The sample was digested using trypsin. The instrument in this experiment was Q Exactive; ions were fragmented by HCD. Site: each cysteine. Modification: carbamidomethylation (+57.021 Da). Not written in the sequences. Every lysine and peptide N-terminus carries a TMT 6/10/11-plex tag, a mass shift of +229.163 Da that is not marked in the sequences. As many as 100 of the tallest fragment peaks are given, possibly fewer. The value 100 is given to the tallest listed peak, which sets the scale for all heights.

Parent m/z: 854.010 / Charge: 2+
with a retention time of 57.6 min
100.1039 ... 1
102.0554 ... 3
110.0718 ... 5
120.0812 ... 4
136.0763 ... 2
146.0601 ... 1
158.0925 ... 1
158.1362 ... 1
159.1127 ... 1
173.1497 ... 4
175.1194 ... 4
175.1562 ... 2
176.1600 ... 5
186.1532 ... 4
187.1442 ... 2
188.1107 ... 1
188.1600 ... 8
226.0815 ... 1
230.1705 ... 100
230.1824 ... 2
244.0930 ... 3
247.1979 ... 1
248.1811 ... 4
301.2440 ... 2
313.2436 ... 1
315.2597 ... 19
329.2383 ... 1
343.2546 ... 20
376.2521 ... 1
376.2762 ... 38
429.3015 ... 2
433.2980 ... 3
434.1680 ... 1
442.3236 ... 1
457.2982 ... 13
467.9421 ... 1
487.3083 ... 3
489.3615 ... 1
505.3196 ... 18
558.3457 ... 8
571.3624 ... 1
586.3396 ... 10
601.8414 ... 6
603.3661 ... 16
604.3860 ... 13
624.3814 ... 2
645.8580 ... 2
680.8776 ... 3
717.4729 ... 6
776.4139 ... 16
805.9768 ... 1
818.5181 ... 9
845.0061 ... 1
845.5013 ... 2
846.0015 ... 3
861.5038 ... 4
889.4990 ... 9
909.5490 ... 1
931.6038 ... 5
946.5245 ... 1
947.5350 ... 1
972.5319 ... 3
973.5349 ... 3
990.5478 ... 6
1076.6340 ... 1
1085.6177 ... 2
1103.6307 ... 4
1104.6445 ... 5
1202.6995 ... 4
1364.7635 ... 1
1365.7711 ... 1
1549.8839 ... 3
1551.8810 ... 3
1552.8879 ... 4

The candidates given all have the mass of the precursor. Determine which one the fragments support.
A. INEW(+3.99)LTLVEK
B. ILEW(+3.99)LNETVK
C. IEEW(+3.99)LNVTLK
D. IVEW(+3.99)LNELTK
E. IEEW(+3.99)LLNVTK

A = INEW(+3.99)LTLVEK. A count of matched b and y ions gives 15 for A, 3 for B, 4 for C, 5 for D and 3 for E.

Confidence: strong
Assigned peaks: 102.0554 -> imm. E; 226.0815 -> internal-NE-H2O; 230.1705 -> tag ion; 244.0930 -> internal-NE; 315.2597 -> a1; 343.2546 -> b1; 376.2762 -> y1; 429.3015 -> a2; 434.1680 -> internal-NEW(+3.99); 457.2982 -> b2; 487.3083 -> y2-H2O; 505.3196 -> y2; 558.3457 -> a3; 586.3396 -> b3; 604.3860 -> y3; 717.4729 -> y4; 776.4139 -> b4; 818.5181 -> y5; 845.0061 -> prec-H2O++; 845.5013 -> prec-NH3++; 846.0015 -> prec-NH3++ isotope; 861.5038 -> a5; 889.4990 -> b5; 931.6038 -> y6; 972.5319 -> b6-H2O; 973.5349 -> b6-H2O isotope; 990.5478 -> b6; 1085.6177 -> b7-H2O; 1103.6307 -> b7; 1104.6445 -> y7-NH3; 1202.6995 -> b8; 1364.7635 -> y9; 1365.7711 -> y9 isotope